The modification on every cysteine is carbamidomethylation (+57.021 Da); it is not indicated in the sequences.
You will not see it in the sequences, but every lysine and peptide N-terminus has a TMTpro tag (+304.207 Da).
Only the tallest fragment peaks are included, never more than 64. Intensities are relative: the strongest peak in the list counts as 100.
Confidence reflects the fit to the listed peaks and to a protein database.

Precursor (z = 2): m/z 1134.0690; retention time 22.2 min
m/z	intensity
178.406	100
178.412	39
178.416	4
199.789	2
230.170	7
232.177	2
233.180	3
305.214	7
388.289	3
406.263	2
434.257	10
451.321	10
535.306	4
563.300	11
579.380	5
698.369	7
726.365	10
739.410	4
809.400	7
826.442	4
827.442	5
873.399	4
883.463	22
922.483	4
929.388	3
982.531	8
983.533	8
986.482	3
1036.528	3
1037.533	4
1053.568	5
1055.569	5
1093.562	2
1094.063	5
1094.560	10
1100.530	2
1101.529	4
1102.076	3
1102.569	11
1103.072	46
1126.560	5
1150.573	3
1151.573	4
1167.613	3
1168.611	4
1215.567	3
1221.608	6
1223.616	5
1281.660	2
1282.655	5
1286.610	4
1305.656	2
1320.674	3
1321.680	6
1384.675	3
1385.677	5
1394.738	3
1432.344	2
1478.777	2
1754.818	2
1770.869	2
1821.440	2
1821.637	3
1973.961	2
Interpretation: EEYM[Oxidation]LNNAVGSCQK (99%)
Modifications: oxidation on M4
Formula: C83[13C]14H157N21[15N]4O32S2
Matched intensity: 37%
Bond coverage: 13 of 13
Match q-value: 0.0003
Protein's organism: Homo sapiens
Order not fixed by the main ion series: none
Peak annotations:
883.46: y5
563.30: b2
726.37: b3
451.32: y1
434.26: b1
983.53: y6 isotope
982.53: y6
305.21: tag ion
698.37: a3
809.40: b4-CH4SO
1221.61: b8-CH4SO
1053.57: y7
1385.68: b9 isotope
579.38: y2
739.41: y3
826.44: y4
1151.57: b7-CH4SO isotope
535.31: a2
922.48: b5-CH4SO
873.40: b4
1168.61: y8 isotope
1320.67: b9-CH4SO
1102.08: prec-CH4SO 2+
1384.68: b9
1150.57: b7-CH4SO
1167.61: y8
986.48: b5
1394.74: y10
1036.53: b6-CH4SO
1281.66: y9
406.26: a1
1100.53: b6

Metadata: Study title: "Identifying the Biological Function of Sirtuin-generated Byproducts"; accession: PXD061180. Sample from Homo sapiens. Sample details: strain: HCT116; material: cell lysate; extract: soluble fraction after 48-58 °C heat gradient; multiplexed treatments: water control, O-acetyl-ADP-ribose, ADP-ribose, nicotinamide, NAD, AMP (1 mM each). The protease used was trypsin. Mass spectrometer Orbitrap Fusion Lumos, fragmentation HCD.